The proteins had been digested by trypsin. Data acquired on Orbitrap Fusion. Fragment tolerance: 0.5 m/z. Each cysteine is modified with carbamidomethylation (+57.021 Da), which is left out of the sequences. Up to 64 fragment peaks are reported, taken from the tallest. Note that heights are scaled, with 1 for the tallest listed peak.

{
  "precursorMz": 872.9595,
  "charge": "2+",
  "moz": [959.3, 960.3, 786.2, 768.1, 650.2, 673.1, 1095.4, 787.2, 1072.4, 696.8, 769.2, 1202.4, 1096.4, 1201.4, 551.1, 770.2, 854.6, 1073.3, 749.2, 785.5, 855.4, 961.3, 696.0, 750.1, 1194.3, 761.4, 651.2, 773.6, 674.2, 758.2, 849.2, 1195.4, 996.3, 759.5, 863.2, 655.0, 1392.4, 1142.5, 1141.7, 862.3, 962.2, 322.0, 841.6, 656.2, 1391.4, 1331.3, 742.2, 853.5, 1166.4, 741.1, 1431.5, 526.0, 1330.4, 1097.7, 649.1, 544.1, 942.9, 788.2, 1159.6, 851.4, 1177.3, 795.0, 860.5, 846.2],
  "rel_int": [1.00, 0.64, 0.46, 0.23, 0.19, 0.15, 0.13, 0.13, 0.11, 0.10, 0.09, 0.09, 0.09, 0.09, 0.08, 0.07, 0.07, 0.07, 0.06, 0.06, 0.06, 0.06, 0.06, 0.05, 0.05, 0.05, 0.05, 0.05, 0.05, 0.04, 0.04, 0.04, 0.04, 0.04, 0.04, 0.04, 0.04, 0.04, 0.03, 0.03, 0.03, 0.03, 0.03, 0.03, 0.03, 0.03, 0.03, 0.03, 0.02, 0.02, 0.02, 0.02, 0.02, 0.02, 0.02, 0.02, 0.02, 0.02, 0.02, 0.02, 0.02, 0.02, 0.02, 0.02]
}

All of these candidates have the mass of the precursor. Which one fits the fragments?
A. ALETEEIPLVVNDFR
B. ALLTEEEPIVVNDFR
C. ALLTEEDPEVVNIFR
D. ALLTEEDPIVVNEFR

A
How many b and y ions does each candidate match? 16 for A, 11 for B, 3 for C and 2 for D.

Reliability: secure, 99%
Peaks accounted for: 322.0 is y2, 526.0 is b5-H2O, 544.1 is b5, 551.1 is y4, 650.2 is y5, 651.2 is y5 13C, 655.0 is b6-H2O, 673.1 is b6, 674.2 is b6 13C, 749.2 is y6, 758.2 is a7, 768.1 is b7-H2O, 769.2 is b7-H2O 13C, 786.2 is b7, 787.2 is b7 13C, 862.3 is y7, 959.3 is y8, 960.3 is y8 13C, 996.3 is b9, 1072.4 is y9, 1073.3 is y9 13C, 1095.4 is b10, 1096.4 is b10 13C, 1166.4 is a11, 1201.4 is y10, 1330.4 is y11, 1431.5 is y12